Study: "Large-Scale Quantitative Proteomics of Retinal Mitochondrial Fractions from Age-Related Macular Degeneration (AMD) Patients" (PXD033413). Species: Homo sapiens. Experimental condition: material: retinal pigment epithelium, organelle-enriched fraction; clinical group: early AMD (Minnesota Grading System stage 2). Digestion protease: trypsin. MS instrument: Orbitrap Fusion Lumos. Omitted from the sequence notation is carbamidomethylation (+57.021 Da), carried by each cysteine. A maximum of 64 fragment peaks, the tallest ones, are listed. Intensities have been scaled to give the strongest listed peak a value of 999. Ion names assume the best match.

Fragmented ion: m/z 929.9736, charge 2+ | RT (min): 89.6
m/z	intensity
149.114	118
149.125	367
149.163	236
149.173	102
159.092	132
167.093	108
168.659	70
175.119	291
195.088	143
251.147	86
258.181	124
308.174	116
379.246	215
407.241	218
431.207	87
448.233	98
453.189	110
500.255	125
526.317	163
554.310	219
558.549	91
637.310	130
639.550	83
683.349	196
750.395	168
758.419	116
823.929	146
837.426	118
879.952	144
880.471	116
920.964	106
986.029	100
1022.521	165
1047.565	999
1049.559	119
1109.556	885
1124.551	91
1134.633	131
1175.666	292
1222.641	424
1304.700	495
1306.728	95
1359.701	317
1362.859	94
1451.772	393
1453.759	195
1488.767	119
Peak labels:
ion	m/z
imm. W	159.092
y1	175.119
internal WEH	453.189
b4	500.255
b5	637.310
b6	750.395
y7	758.419
b7	837.426
p-18^2	920.964
y9	1022.521
y10	1109.556
y11	1222.641
y12	1359.701
y13	1488.767
Top hit: ALWEHLSYTEAVNAVR
Confidence: very likely, 90%
Modifications: none
Formula: C84H127N23O25
Calculated mass: 1857.9373 Da
Explained intensity: 34%
Backbone bonds with an ion: 7 of 15
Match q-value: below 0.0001
Probably co-isolated: VLGHFEKPLFLELCR/2 at m/z 929.50, with b4 407.241, y3 448.233, b5 554.310, b6 683.349, y8 1047.565, y9 1175.666, y10 1304.700, y11 1451.772